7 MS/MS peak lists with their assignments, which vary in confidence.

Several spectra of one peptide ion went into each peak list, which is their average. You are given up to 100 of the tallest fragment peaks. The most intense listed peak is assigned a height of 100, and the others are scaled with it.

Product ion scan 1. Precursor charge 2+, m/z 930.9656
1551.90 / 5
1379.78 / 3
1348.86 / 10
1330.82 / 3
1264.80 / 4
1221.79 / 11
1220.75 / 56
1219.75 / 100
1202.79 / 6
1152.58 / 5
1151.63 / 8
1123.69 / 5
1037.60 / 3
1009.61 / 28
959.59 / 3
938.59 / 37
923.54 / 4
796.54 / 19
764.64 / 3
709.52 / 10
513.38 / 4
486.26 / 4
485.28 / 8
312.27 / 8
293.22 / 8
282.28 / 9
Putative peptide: SFDYEPLAAASIGQVHR [90%]
Fragment ions:
mz,ion
312.27,y2+
485.28,a4+
513.38,b4+
709.52,y6+
796.54,y7+
923.54,b8+
938.59,y9+
1009.61,y10+
1037.60,a10+
1152.58,b11+
1202.79,y12-NH3+
1219.75,y12+
1220.75,y12+ M+1
1330.82,y13-H2O+
1348.86,y13+

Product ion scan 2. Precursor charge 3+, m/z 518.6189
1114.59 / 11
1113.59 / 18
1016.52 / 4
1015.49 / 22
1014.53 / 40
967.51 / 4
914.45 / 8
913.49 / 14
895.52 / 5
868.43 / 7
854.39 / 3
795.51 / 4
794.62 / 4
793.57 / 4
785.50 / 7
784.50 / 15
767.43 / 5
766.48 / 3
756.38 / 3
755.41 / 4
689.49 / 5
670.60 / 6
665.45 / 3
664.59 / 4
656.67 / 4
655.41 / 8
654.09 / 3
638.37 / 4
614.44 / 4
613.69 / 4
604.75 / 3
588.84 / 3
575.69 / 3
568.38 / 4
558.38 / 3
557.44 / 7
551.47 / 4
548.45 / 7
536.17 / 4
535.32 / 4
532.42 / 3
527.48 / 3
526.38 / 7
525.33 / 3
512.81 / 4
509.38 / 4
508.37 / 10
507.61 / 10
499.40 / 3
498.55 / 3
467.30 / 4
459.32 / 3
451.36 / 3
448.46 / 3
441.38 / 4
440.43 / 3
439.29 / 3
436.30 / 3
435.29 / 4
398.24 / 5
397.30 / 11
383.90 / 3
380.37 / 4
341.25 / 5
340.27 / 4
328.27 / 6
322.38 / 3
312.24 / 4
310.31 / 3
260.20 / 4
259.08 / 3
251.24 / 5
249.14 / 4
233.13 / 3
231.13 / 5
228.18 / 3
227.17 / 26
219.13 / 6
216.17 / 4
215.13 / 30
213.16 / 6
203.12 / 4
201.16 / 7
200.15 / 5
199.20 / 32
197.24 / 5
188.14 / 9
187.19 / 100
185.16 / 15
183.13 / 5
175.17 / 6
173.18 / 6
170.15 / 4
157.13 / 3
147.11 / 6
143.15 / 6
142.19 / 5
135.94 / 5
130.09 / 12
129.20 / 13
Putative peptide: TLLLVTEEEEHLK [99%]
Fragment ions:
mz,ion
129.20,y1-H2O+
147.11,y1+
187.19,a2+
199.20,y3++
215.13,b2+
260.20,y2+
310.31,b3-H2O+
328.27,b3+
397.30,y3+
441.38,b4+
507.61,y8++
526.38,y4+
527.48,y4+ M+1
655.41,y5+
784.50,y6+
785.50,y6+ M+1
913.49,y7+
914.45,y7+ M+1
1014.53,y8+
1015.49,y8+ M+1
1113.59,y9+
1114.59,y9+ M+1

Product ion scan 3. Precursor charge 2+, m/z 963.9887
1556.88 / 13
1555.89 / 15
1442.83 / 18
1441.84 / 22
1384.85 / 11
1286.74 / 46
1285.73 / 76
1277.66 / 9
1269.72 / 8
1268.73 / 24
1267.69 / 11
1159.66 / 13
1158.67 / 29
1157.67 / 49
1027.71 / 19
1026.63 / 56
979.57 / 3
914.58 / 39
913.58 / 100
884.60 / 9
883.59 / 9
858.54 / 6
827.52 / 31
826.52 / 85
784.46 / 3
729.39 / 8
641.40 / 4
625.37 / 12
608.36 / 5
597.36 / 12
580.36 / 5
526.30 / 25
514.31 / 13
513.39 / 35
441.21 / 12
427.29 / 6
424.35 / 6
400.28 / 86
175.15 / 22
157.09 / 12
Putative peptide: VGSQNGVQMLSPSEIPQR [99%]
Fragment ions:
mz,ion
157.09,b2+
175.15,y1+
400.28,y3+
513.39,y4+
514.31,y4+ M+1
526.30,b6-NH3+
625.37,b7-NH3+ or y5-NH3+
729.39,y6+
826.52,y7+
827.52,y7+ M+1
883.59,b9-H2O+
884.60,b9-NH3+
913.58,y8+
914.58,y8+ M+1
1026.63,y9+
1027.71,y9+ M+1
1157.67,y10+
1158.67,y10+ M+1
1267.69,b13-H2O+ or y11-H2O+
1268.73,y11-NH3+ or b13-NH3+
1285.73,y11+
1286.74,y11+ M+1
1384.85,y12+
1441.84,y13+
1442.83,y13+ M+1
1555.89,y14+
1556.88,y14+ M+1

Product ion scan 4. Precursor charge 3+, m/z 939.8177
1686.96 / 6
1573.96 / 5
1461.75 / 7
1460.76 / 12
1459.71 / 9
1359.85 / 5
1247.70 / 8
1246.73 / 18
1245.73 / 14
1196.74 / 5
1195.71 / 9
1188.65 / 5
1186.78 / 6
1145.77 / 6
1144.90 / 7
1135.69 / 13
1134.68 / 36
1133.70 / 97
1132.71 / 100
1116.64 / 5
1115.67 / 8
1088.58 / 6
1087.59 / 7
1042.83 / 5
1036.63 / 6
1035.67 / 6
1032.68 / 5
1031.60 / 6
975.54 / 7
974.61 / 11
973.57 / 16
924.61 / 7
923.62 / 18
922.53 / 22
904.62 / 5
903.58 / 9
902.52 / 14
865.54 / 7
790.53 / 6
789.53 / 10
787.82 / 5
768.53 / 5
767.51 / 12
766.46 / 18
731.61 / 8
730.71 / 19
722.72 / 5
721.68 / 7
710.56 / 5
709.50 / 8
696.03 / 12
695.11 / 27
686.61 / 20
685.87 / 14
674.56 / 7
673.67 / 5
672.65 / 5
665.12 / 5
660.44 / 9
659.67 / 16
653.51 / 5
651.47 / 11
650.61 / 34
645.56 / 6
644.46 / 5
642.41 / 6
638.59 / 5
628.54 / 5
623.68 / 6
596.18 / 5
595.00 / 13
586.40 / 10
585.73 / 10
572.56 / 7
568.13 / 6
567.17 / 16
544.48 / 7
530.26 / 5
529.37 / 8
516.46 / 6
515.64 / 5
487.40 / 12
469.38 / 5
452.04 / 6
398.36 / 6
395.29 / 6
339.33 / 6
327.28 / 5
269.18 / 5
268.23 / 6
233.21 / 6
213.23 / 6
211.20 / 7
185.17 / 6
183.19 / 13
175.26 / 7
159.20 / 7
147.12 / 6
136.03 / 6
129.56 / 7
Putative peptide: RGEADIM[Oxidation]IAGGTEAAIIPIGVGGFVAC[Carbamidomethyl]R [99%]
Fragment ions:
mz,ion
175.26,y1+
395.29,b7++
487.40,b9++ or y4-H2O+
529.37,b5+
544.48,b11++
567.17,y11++
595.00,b12++
642.41,b6+
650.61,b13-H2O++
659.67,b13++
685.87,b14-H2O++
695.11,b14++
709.50,y6+
730.71,b15++
766.46,y7+
789.53,b7+
790.53,b7+ M+1
865.54,y8+
902.52,b8+
903.58,b8+ M+1
922.53,y9+
973.57,b9+
974.61,b9+ M+1
1035.67,y10+
1087.59,b11+
1115.67,y11-NH3+
1116.64,y11-NH3+ M+1
1132.71,y11+
1188.65,b12+
1245.73,y12+
1459.71,b15+

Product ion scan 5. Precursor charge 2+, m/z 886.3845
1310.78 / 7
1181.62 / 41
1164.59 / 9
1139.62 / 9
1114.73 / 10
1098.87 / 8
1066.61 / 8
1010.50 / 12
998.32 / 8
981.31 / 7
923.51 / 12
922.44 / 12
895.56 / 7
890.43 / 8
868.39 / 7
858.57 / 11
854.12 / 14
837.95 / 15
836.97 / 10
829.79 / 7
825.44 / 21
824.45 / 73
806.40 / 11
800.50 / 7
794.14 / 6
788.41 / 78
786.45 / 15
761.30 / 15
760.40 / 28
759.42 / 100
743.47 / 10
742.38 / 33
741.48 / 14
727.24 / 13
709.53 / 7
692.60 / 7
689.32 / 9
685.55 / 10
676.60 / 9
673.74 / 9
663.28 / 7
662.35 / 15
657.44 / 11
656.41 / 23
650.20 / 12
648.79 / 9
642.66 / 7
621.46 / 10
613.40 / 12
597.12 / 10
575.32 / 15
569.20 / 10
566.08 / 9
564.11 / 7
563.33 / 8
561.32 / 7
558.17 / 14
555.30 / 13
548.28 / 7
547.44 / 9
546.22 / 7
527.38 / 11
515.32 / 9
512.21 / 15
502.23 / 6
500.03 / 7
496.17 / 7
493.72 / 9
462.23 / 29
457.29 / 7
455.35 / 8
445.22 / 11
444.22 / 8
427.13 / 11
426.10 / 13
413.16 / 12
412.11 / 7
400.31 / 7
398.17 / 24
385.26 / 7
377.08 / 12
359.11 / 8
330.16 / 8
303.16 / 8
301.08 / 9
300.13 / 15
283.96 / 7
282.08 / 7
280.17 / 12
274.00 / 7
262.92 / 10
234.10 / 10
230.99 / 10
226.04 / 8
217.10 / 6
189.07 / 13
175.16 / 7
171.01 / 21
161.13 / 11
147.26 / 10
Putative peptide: STESGEN[Deamidated]GSYPSLNNSK [99%]
Fragment ions:
mz,ion
147.26,y1+
161.13,a2+
171.01,b2-H2O+
189.07,b2+
217.10,y2-NH3+
234.10,y2+
300.13,b3-H2O+
330.16,y3-H2O+
377.08,a4+
445.22,y4-NH3+
462.23,b5+ or y4+
563.33,a6+
575.32,y5+
662.35,y6+
663.28,y6+ M+1
689.32,b7-NH3+
742.38,y7-NH3+
743.47,y7-NH3+ M+1
759.42,y7+
760.40,y7+ M+1
922.44,y8+
1066.61,y10+
1181.62,y11+

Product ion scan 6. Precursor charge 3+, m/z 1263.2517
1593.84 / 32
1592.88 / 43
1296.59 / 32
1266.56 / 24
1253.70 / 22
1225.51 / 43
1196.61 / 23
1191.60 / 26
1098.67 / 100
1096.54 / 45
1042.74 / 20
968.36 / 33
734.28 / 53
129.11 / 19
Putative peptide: SSFNERPIIFSLSNPTSHSEC[Carbamidomethyl]TAEQAYTWSQGR [60%]
Fragment ions:
mz,ion
734.28,y6+
968.36,y8+
1042.74,b19-H2O++
1096.54,y9+
1098.67,y19++
1191.60,b10+
1225.51,y10+
1296.59,y11+
1592.88,b14+
1593.84,b14+ M+1

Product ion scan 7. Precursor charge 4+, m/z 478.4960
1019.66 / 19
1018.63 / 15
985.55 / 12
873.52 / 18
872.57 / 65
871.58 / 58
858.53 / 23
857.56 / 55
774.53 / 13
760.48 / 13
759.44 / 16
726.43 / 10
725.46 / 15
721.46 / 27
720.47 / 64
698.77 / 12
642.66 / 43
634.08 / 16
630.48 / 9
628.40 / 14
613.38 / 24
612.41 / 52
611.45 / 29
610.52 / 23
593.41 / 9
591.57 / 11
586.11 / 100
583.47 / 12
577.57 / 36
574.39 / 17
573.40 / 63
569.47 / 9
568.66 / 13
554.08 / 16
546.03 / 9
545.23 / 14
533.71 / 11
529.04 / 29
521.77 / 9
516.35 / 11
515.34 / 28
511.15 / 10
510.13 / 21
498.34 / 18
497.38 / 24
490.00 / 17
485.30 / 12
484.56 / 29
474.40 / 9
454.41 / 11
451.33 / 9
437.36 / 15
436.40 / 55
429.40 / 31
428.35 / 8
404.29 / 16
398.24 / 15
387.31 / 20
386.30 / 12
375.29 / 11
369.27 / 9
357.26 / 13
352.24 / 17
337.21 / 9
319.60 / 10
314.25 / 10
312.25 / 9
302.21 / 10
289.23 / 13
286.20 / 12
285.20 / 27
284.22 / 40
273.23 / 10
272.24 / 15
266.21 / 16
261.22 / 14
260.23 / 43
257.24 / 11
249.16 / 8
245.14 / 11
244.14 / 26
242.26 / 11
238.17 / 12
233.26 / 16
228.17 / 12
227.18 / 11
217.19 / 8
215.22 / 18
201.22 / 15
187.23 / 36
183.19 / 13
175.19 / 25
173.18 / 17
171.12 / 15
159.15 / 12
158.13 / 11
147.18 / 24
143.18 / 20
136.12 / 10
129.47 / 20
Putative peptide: TGLDQLLNAQHFHFNR [99%]
Fragment ions:
mz,ion
159.15,b2+
175.19,y1+
272.24,b3+
289.23,y2+
369.27,b4-H2O+
387.31,b4+
428.35,b8++
429.40,y6++
436.40,y3+
437.36,y3+ M+1
497.38,b5-H2O+
515.34,b5+
516.35,b5+ M+1
529.04,y8++
573.40,y4+
574.39,y4+ M+1
586.11,y9++
628.40,b6+
642.66,y10++
720.47,y5+
721.46,y5+ M+1
857.56,y6+
858.53,y6+ M+1
985.55,y7+

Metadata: Sample origin: Zea mays. Peptide fragmentation: HCD. Expect fragment mass errors of up to 0.5 m/z.